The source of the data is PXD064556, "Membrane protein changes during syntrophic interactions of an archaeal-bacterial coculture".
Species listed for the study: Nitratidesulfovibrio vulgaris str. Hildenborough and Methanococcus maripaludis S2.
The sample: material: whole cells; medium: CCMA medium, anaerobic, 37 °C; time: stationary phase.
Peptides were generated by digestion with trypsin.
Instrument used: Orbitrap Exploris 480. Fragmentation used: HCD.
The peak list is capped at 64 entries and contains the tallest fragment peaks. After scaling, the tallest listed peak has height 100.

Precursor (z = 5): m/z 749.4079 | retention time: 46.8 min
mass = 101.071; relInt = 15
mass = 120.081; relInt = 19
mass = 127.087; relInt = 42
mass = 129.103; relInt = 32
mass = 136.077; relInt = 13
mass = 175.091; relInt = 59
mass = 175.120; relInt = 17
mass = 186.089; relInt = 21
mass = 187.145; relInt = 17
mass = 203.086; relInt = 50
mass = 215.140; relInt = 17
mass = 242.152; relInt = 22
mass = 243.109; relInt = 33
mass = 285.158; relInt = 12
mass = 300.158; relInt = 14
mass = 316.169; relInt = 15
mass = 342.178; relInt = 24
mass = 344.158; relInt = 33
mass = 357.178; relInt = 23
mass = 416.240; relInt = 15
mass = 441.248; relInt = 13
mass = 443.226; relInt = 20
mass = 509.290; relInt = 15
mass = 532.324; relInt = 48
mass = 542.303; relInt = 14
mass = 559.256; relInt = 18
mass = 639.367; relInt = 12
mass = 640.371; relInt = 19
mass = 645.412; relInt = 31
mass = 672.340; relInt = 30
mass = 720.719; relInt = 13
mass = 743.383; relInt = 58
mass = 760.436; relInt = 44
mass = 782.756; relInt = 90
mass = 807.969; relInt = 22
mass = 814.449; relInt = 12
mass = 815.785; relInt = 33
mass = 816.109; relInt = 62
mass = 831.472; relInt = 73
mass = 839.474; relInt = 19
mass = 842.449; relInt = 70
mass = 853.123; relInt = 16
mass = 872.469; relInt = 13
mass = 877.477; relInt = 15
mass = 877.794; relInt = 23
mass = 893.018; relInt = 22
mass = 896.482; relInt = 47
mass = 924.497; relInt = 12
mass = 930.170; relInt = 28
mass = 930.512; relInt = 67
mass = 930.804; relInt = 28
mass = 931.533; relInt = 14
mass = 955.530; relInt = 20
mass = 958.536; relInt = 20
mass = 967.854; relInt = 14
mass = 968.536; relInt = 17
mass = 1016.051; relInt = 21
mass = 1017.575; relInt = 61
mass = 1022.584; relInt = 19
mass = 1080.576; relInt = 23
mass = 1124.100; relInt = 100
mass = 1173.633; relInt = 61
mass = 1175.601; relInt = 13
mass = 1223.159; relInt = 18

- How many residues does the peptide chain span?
  Length: 36 residues.

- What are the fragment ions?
  175.120 (y1 +R) | 532.324 (y5) | 645.412 (y6 +L) | 760.436 (y7 +D) | 831.472 (y8 +A) | 416.240 (y8²⁺) | 1017.575 (y10 +SV) | 509.290 (y10²⁺) | 807.969 (y15²⁺) | 893.018 (y17²⁺ +GI) | 958.536 (y18²⁺ +M) | 639.367 (y18³⁺) | 1016.051 (y19²⁺ +D) | 1080.576 (y20²⁺ +E) | 720.719 (y20³⁺) | 1124.100 (y21²⁺ +S) | 1173.633 (y22²⁺ +V) | 782.756 (y22³⁺) | 1223.159 (y23²⁺ +V) | 815.785 (y23³⁺) | 877.477 (y25³⁺ +GQ) | 896.482 (y26³⁺ +G) | 930.170 (y27³⁺ +T) | 967.854 (y28³⁺ +L) | 203.086 (b2 +AM) | 316.169 (b3 +L) | 559.256 (b5 +QD) | 672.340 (b6 +I) | 743.383 (b7 +A) | 842.449 (b8 +V) | 955.530 (b9 +L) | 814.449 (y8-NH3) | 175.091 (a2) | 186.089 (int(GQ)) | 187.145 (int(LT-CO)) | 215.140 (int(LT)) | 242.152 (int(LQ)) | 243.109 (int(GGQ)) | 285.158 (int(GQV)) | 300.158 (int(DIA)) | 342.178 (int(GGQV)) | 344.158 (int(TGGQ)) | 357.178 (int(LQD)) | 101.071 (imm(Q)) | 930.512 (y27³⁺ isotope)

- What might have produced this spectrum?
  AMLQDIAVLTGGQVVSEDMGIKLENISVADLGTAKR - 99%